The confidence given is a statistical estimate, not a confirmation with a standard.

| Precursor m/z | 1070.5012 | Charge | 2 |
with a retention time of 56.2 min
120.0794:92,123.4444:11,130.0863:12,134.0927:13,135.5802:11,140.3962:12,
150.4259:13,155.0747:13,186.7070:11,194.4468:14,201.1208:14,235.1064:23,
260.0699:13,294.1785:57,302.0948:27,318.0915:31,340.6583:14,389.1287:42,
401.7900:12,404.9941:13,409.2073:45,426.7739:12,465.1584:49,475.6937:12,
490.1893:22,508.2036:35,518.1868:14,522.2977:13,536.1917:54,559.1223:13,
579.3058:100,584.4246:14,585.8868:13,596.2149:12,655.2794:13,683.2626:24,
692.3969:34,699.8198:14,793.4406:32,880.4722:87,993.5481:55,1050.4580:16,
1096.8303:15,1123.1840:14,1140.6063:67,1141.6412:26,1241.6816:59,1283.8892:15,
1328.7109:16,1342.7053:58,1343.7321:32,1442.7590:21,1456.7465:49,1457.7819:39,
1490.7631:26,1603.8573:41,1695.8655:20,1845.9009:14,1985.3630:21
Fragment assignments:
120.0794 imm F
130.0863 y1-NH3
201.1208 int. IS
235.1064 b2
294.1785 y2
302.0948 int. DDA
318.0915 int. SDD
389.1287 int. SDDA
409.2073 y3
465.1584 b4
508.2036 a5
518.1868 b5-H2O
522.2977 y4
536.1917 b5
579.3058 y5
683.2626 b6
692.3969 y6
793.4406 y7
880.4722 y8
993.5481 y9
1140.6063 y10
1241.6816 y11
1342.7053 y12
1456.7465 y13
1603.8573 y14
Rank 1: FSDDAFNTTFISTIGIDFK as its M+1 isotope [low, 50%] / FSDDAFN[+0.9840]TTFISTIGIDFK [very low, 35%]
Protein: Ras-related protein Rab-10 (RAB10, P61026)
Position in protein: 29-47
Taxon: Homo sapiens
Measured neutral mass: 2138.988 Da (M+1 peak)

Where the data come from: Sample from Homo sapiens. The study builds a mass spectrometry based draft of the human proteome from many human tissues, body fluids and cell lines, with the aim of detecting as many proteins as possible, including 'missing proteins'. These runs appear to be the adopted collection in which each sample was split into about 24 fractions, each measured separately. Proteins were proteolysed with trypsin. Ion dissociation was performed by HCD.